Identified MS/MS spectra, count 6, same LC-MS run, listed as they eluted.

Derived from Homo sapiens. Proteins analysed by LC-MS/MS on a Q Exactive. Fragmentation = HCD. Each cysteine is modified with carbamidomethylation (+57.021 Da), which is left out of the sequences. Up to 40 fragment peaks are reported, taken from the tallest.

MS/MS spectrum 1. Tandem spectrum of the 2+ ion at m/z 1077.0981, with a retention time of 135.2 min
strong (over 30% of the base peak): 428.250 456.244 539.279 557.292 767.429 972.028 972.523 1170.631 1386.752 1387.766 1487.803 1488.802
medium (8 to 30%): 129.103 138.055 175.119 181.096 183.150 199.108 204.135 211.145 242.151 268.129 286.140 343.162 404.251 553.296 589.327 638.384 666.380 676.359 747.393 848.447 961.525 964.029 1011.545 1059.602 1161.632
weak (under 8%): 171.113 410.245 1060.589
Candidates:
- PLPTSGITPGATVLTASGQTVGK (99%)
Theoretical neutral mass: 2152.1739 Da
Explained intensity: 77%
Bonds covered: 13 of 22
Protein match: Iron-sulfur cluster assembly factor IBA57, mitochondrial (IBA57, Q5T440)
Stretches of unproven order: P1-L2, P3-G6, P9-A11, G18-Q19, T20-V21, G22-K23
Fragment ions: {"y_15+ iso1": 1387.766, "y_15+": 1386.752, "y_16+ iso1": 1488.802, "y_21++ iso1": 972.523, "internal PTSGI": 456.244, "internal PTSGIT": 557.292, "b_8+": 767.429, "y_21++": 972.028, "y_16+": 1487.803, "a_2+": 183.150, "b_7+": 666.380, "y_2+": 204.135, "b_2+": 211.145, "b_6+": 553.296, "internal PTSG": 343.162, "y_10+": 961.525, "y_9+": 848.447, "y_7+": 676.359, "y_1-H2O+": 129.103, "internal PT": 199.108, "internal PTS": 286.140, "y_8+": 747.393, "internal PTS-H2O": 268.129, "y_4+": 404.251, "y_12+": 1161.632, "internal PT-H2O": 181.096, "a_7+": 638.384, "y_6+": 589.327, "y_11+": 1060.589, "internal GI": 171.113}

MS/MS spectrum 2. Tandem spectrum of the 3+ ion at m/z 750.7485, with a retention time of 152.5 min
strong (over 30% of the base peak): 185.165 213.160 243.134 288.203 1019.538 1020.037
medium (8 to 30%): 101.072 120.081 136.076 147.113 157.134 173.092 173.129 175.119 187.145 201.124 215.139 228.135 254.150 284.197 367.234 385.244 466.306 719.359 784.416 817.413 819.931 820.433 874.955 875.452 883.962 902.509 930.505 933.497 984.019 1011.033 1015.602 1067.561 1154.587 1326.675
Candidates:
- VLATVQALQTASHLSQQADLR (99%)
Theoretical neutral mass: 2249.2128 Da
Explained intensity: 83%
Bonds covered: 13 of 20
Protein match: Dolichyl-diphosphooligosaccharide--protein glycosyltransferase subunit 2 (RPN2, P04844)
Stretches of unproven order: V1-L2, L8-Q9, T10-A11, S15-D19
Fragment ions: {"a_2+": 185.165, "b_2+": 213.160, "y_2+": 288.203, "y_19++ iso1": 1020.037, "y_19++": 1019.538, "y_15++ iso1": 820.433, "y_16-NH3++": 875.452, "y_7+": 817.413, "y_1+": 175.119, "y_16++": 883.962, "b_4-H2O+": 367.234, "y_15++": 819.931, "y_14++": 784.416, "b_3+": 284.197, "y_17++": 933.497, "y_18++": 984.019, "internal TV": 201.124, "y_8+": 930.505, "y_9+": 1067.561, "y_10+": 1154.587, "y_19-NH3++": 1011.033, "internal VQ": 228.135, "internal TV-CO": 173.129, "y_13-NH3++": 719.359, "immonium Q": 101.072, "b_4+": 385.244, "y_12+": 1326.675, "y_16-H2O++": 874.955, "internal AT": 173.092, "b_5-H2O+": 466.306}

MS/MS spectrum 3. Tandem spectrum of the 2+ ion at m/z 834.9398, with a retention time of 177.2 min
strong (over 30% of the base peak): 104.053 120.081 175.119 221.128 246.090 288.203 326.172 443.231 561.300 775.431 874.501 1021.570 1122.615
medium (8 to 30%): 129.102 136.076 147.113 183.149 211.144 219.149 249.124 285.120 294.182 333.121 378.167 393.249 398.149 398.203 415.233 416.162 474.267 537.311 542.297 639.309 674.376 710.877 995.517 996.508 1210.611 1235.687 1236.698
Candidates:
- MNSTLTFVTLSGELR (99%)
Theoretical neutral mass: 1667.8553 Da
Explained intensity: 57%
Bonds covered: 10 of 14
Protein match: Phenazine biosynthesis-like domain-containing protein (PBLD, P30039)
Stretches of unproven order: M1-N2, T4-L5, T9-L10, G12-E13
Fragment ions: {"y_10+": 1122.615, "y_7+": 775.431, "y_8+": 874.501, "y_9+": 1021.570, "b_2+": 246.090, "immonium F": 120.081, "internal TF-CO": 221.128, "y_5+": 561.300, "y_1+": 175.119, "immonium M": 104.053, "y_2+": 288.203, "b_4-H2O+": 416.162, "y_4+": 474.267, "internal TF": 249.124, "b_3+": 333.121}

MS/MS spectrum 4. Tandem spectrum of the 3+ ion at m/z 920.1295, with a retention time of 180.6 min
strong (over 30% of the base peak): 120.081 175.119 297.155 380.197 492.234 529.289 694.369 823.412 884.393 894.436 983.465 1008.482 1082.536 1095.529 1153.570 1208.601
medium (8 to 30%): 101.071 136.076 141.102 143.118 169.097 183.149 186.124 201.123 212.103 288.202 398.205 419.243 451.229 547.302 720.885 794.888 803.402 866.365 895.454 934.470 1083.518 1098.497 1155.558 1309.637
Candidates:
- MGVHTGDSVVVAPAQTLSNAEFQMLR (99%)
Theoretical neutral mass: 2757.3578 Da
Explained intensity: 83%
Bonds covered: 15 of 25
Protein match: Carbamoyl-phosphate synthase [ammonia], mitochondrial (CPS1, P31327)
Stretches of unproven order: M1-V9, P13-Q15
Fragment ions: {"y_9+": 1095.529, "b_12+": 1153.570, "b_10+": 983.465, "b_9+": 884.393, "internal PAQ": 297.155, "y_6+": 823.412, "y_1+": 175.119, "immonium F": 120.081, "b_11+": 1082.536, "y_8+": 1008.482, "y_4-H2O+": 529.289, "b_10++": 492.234, "y_10+": 1208.601, "y_7+": 894.436, "y_5+": 694.369, "internal AP": 169.097, "y_14++": 803.402, "y_11+": 1309.637, "y_14-NH3++": 794.888, "y_3+": 419.243, "immonium Q": 101.071, "y_2+": 288.202, "b_9-H2O+": 866.365, "internal LS": 201.123, "y_4+": 547.302, "internal AP-CO": 141.102, "internal PAQT": 398.205}

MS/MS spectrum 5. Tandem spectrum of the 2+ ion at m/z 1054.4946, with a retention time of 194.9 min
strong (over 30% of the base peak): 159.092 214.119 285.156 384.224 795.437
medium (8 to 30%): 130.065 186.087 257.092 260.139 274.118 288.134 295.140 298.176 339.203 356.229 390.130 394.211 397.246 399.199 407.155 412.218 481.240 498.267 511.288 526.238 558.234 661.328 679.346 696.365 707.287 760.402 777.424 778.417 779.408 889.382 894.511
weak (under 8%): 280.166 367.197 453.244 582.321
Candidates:
- VNAVNPTVVMTSMGQATWSD (90%)
Theoretical neutral mass: 2106.9714 Da
Explained intensity: 77%
Bonds covered: 8 of 19
Protein match: L-xylulose reductase (DCXR, Q7Z4W1)
Stretches of unproven order: V1-N2, P6-T7, M10-T17, W18-D20
Fragment ions: {"b_3+": 285.156, "immonium W": 159.092, "b_2+": 214.119, "b_8+": 795.437, "b_4+": 384.224, "y_3+": 407.155, "internal TW": 288.134, "b_5+": 498.267, "b_8-NH3+": 778.417, "internal NAVN": 399.199, "internal WS": 274.118, "internal TW-CO": 260.139, "a_4+": 356.229, "b_7+": 696.365, "internal PTVV": 397.246, "b_5-NH3+": 481.240, "b_8-H2O+": 777.424, "b_7-NH3+": 679.346, "internal NA": 186.087, "internal VNPT": 412.218, "b_9+": 894.511, "internal PTV": 298.176, "internal PTV-H2O": 280.166, "b_4-NH3+": 367.197}

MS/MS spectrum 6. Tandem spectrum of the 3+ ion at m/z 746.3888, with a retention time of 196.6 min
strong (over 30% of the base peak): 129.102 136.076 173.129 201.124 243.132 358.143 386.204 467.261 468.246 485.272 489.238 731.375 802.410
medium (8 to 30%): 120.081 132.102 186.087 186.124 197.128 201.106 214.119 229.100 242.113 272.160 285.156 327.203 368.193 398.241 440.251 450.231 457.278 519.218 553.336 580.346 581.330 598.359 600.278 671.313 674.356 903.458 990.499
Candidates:
- SLANVILGGYGTTSTAGGKPMEI (99%)
Theoretical neutral mass: 2236.1409 Da
Explained intensity: 84%
Bonds covered: 12 of 22
Protein match: NAD(P) transhydrogenase, mitochondrial (NNT, Q13423)
Stretches of unproven order: S1-L2, L7-T13, G18-K19, P20-E22
Fragment ions: {"y_7+": 731.375, "y_4+": 489.238, "a_2+": 173.129, "b_2+": 201.124, "y_8+": 802.410, "b_5+": 485.272, "b_5-NH3+": 468.246, "internal PME": 358.143, "immonium Y": 136.076, "b_5-H2O+": 467.261, "b_4+": 386.204, "y_2-H2O+": 243.132, "internal GK": 186.124, "internal AN": 186.087, "internal PM": 229.100, "y_10+": 990.499, "internal ANV": 285.156, "y_1+": 132.102, "b_6-NH3+": 581.330, "b_6+": 598.359, "y_9+": 903.458, "b_3+": 272.160, "internal NV": 214.119, "y_6+": 674.356, "internal LANV": 398.241, "a_5+": 457.278, "b_6-H2O+": 580.346, "internal NVI": 327.203, "internal PM-CO": 201.106, "b_4-H2O+": 368.193}